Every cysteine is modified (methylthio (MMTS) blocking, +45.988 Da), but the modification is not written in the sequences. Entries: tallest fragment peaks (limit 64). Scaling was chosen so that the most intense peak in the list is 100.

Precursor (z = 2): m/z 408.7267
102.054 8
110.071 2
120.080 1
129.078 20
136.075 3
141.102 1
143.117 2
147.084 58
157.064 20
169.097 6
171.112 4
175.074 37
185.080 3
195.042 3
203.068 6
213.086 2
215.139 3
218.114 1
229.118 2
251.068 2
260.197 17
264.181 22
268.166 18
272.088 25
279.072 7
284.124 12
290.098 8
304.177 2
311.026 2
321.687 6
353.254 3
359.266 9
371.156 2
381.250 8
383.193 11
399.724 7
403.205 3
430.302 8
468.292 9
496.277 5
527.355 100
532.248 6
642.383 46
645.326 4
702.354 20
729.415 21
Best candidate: SSDPAVLK
Match probability: 99%
Calculated mass: 815.4389 Da; Precursor error: -0.0 ppm; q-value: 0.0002; From protein: protein disulfide-isomerase (HPBE_LOCUS18372, A0A183G8Y5); Protein positions: 136-143; Protein's organism: Heligmosomoides polygyrus; Cleavage: one end was not made by the enzyme; Residues the ladder does not order: L7-K8
Peak identities: 260.197 y2, 359.266 y3, 430.302 y4, 527.355 y5, 264.181 y5(2+), 642.383 y6, 729.415 y7, 175.074 b2, 290.098 b3, 272.088 b3-H2O, 399.724 precursor-H2O(2+), 141.102 int PA-CO, 143.117 int AV-CO, 169.097 int PA, 171.112 int AV, 203.068 int SD, 213.086 int DP, 268.166 int PAV, 284.124 int DPA, 371.156 int SDPA, 381.250 int PAVL, 383.193 int DPAV

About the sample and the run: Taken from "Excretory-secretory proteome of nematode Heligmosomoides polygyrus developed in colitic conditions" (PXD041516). Derived from Heligmosomoides polygyrus bakeri. Proteolytic enzyme: trypsin. MS instrument: LTQ Orbitrap Elite.